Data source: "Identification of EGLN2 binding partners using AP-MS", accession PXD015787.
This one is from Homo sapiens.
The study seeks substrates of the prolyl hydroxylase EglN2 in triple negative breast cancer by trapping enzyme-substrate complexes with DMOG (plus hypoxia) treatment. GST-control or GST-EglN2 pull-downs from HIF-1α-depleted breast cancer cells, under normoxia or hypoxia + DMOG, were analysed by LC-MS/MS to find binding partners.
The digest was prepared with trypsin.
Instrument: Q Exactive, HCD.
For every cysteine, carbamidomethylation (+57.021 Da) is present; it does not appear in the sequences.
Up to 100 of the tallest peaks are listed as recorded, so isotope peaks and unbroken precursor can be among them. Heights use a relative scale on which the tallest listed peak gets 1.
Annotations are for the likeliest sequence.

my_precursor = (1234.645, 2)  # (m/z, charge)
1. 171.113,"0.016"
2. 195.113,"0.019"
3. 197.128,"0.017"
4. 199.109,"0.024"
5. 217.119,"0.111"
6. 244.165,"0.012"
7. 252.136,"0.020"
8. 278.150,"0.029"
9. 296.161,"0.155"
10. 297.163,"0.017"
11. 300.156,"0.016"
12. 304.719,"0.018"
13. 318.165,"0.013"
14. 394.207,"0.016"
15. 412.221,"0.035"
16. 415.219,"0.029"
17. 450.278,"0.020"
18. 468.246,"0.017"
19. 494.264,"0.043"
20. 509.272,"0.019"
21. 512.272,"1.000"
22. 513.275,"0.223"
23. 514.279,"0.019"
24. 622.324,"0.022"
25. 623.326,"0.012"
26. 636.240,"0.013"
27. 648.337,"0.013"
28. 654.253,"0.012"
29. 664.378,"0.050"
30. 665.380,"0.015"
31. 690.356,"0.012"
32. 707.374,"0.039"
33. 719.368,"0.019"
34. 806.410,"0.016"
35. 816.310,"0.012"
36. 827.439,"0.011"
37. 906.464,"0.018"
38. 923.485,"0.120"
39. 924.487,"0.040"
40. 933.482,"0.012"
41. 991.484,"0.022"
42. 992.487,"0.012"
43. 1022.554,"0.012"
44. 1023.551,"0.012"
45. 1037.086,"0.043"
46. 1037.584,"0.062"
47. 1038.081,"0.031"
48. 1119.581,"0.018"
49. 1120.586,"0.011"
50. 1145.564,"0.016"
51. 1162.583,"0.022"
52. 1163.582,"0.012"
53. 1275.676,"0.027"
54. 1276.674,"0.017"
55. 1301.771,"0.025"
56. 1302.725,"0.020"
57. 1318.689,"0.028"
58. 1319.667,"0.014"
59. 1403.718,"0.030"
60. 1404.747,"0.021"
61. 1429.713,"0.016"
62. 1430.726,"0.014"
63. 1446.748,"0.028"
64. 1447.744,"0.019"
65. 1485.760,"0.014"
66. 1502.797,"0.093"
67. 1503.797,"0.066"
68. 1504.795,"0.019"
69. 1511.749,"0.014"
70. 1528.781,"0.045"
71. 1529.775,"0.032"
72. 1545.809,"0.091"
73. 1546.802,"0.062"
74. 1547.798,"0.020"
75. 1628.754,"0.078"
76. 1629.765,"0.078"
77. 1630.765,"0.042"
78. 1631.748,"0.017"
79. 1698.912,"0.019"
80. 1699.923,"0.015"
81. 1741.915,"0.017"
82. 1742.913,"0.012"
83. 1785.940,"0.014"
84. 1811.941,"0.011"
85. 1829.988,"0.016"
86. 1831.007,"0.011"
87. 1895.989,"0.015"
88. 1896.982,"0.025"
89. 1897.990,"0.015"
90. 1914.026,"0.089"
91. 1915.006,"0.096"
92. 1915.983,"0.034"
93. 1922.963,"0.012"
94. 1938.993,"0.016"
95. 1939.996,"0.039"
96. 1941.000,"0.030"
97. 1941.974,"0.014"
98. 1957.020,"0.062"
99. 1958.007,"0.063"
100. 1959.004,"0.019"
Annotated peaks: 217.119 y2 +PT, 318.165 y3 +T, 415.219 y4 +P, 512.272 y5 +P, 923.485 y9, 1022.554 y10 +V, 648.337 b5, 719.368 b6 +A, 806.410 b7 +S, 991.484 b9 +GQ, 1162.583 b10 +K(+43.01), 1318.689 b12 +GV, 1446.748 b13 +Q, 1545.809 b14 +V, 1741.915 b16 +PV, 1957.020 b18 +SQ, 199.109 y2-H2O, 300.156 y3-H2O, 494.264 y5-H2O, 622.324 y6-H2O, 906.464 y9-NH3, 1145.564 b10-NH3, 1429.713 b13-NH3, 1528.781 b14-NH3, 1811.941 b17-NH3, 1938.993 b18-H2O, 1939.996 b18-NH3, 195.113 PP internal, 197.128 VP internal, 278.150 PPT-H2O internal, 296.161 PPT internal, 412.221 PVSQ internal, 509.272 PVSQP internal, 297.163 PPT internal isotope, 513.275 y5 isotope, 514.279 y5 2nd isotope, 623.326 y6-H2O isotope, 924.487 y9 isotope, 992.487 b9 isotope, 1023.551 y10 isotope, 1163.582 b10 isotope, 1430.726 b13-NH3 isotope, 1447.744 b13 isotope, 1529.775 b14-NH3 isotope, 1546.802 b14 isotope, 1547.798 b14 2nd isotope, 1742.913 b16 isotope, 1941.000 b18-NH3 isotope, 1958.007 b18 isotope, 1959.004 b18 2nd isotope
Interpretation: DKYQLASGQK(+43.01)GVQVPVSQPPTPT
Certainty: 90%
Monoisotopic mass: 2467.2707 Da | Explained intensity: 66% | Protein's organism: Homo sapiens | Neutral mass: 2467.275 Da | Order not shown by the fragments: D1-L5, G8-Q9, G11-V12, P15-V16, S17-Q18, P22-T23